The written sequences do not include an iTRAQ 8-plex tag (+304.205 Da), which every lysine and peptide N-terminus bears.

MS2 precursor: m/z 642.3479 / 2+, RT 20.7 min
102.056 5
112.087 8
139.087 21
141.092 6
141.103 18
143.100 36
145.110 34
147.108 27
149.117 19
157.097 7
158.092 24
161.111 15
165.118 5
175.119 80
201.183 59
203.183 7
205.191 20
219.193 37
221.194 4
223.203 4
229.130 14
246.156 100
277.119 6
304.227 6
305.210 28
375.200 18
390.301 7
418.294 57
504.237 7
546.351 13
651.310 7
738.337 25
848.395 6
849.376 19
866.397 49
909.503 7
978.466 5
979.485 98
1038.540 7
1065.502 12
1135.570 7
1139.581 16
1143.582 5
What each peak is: 175.12 [y1 +R], 246.16 [y2 +A], 375.20 [y3 +E], 504.24 [y4 +E], 651.31 [y5 +F], 738.34 [y6 +S], 866.40 [y7 +Q], 418.29 [b1 +I], 546.35 [b2 +Q], 909.50 [b5 +SFE], 1038.54 [b6 +E], 158.09 [y1-17], 229.13 [y2-17], 848.40 [y7-18], 849.38 [y7-17], 390.30 [a1], 277.12 [int(FE)], 102.06 [imm E], 112.09 [imm R-17]
Assignment: IQSFEEAR (secure, 99%)
Modifications: only the fixed ones; Error: -0.9 ppm; Intensity explained: 48%; Backbone bonds with an ion: 7 of 7; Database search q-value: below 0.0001; Stretches of unproven order: none

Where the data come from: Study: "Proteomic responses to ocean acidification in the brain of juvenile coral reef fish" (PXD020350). The sample derives from Acanthochromis polyacanthus. Recorded for this sample: material: whole brain; time: juvenile, 5 weeks old; extract: protein, tryptic peptides, SCX fractionated; mixed channels: control and elevated CO2 (short-term, long-term, inter-generational) for sensitive and tolerant parental phenotypes. Proteins were digested with trypsin. The instrument in this experiment was Q Exactive HF.